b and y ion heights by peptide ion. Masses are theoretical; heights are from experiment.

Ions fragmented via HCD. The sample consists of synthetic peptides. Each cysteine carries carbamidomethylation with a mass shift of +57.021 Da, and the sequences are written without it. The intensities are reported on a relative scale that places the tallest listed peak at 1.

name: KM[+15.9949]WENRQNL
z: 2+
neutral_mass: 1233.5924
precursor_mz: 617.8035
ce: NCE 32
mzs: [132.102,246.145,276.138,431.205,462.217,495.235,530.305,552.256,553.756,591.260,644.347,773.390,861.404,959.469,1106.505]
intensities: [0.01,0.03,0.10,0.01,0.02,0.02,0.05,0.08,0.01,0.01,0.25,0.26,0.02,1.00,0.26]
annotation: ["y1","y2","b2","b6^2+","b3","b7^2+","y4","b8^2+","y8^2+","b4","y5","y6","b6","y7","y8"]

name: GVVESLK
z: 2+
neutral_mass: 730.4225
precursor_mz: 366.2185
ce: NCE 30
mzs: [147.113,157.097,260.197,288.174,347.229,476.271,575.340]
intensities: [0.32,0.27,0.18,0.04,0.36,0.33,1.00]
annotation: ["y1","b2","y2","y5^2+","y3","y4","y5"]

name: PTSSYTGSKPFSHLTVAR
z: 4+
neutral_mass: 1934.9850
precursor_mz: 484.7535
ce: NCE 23
mzs: [175.119,199.108,246.156,280.182,286.140,343.194,345.224,348.711,373.172,392.227,414.903,433.910,446.272,459.886,465.761,467.593,497.581,514.288,521.947,531.263,536.235,550.958,559.356,564.286,578.335,579.969,613.651,620.796,621.851,650.362,689.325,700.886,781.336,782.418,825.934,1027.568]
intensities: [0.02,0.18,0.02,0.05,0.03,0.02,0.07,0.05,0.03,0.03,0.02,0.05,0.46,0.38,0.02,0.05,0.23,0.41,0.08,0.08,0.03,0.14,0.25,0.02,0.04,1.00,0.91,0.05,0.04,0.16,0.20,0.14,0.02,0.06,0.07,0.02]
annotation: ["y1","b2","y2","y5^2+","b3","y9^3+","y3","y6^2+","b4","y7^2+","y11^3+","y12^3+","y4","b13^3+","y8^2+","y13^3+","b14^3+","y9^2+","y14^3+","b15^3+","b5","y15^3+","y5","b16^3+","y10^2+","y16^3+","y17^3+","b12^2+","y11^2+","y12^2+","b13^2+","y13^2+","b8","y14^2+","y15^2+","y9"]

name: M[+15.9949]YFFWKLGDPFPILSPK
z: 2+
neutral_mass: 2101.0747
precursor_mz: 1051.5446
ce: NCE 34
mzs: [147.113,244.166,311.106,331.198,444.282,458.174,605.243,654.419,791.322,898.540,1032.501,1070.588,1183.672,1204.550,1311.767,1497.846,1644.915]
intensities: [0.22,0.76,0.60,0.52,0.18,1.00,0.22,0.56,0.11,0.90,0.09,0.37,0.38,0.15,0.24,0.17,0.08]
annotation: ["y1","y2","b2","y3","y4","b3","b4","y6","b5","y8","b7","y10","y11","b9","y12","y13","y14"]

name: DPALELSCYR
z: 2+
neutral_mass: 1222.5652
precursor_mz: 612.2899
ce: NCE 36
mzs: [175.119,213.087,284.124,338.182,397.208,498.213,526.251,585.245,639.335,698.329,827.372,940.456,1011.493]
intensities: [1.00,0.28,0.51,0.10,0.07,0.02,0.09,0.19,0.02,0.29,0.51,0.35,0.17]
annotation: ["y1","b2","b3","y2","b4","y3","b5","y4","b6","y5","y6","y7","y8"]

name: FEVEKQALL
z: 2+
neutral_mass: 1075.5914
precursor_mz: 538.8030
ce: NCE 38
mzs: [132.102,245.186,277.118,316.223,376.187,381.195,416.714,444.282,505.229,572.377,633.324,701.419,761.383,800.488,832.420,929.530,945.504]
intensities: [0.30,0.13,1.00,0.01,0.13,0.01,0.01,0.03,0.08,0.13,0.03,0.05,0.08,0.06,0.14,0.01,0.01]
annotation: ["y1","y2","b2","y3","b3","b6^2+","b7^2+","y4","b4","y5","b5","y6","b6","y7","b7","y8","b8"]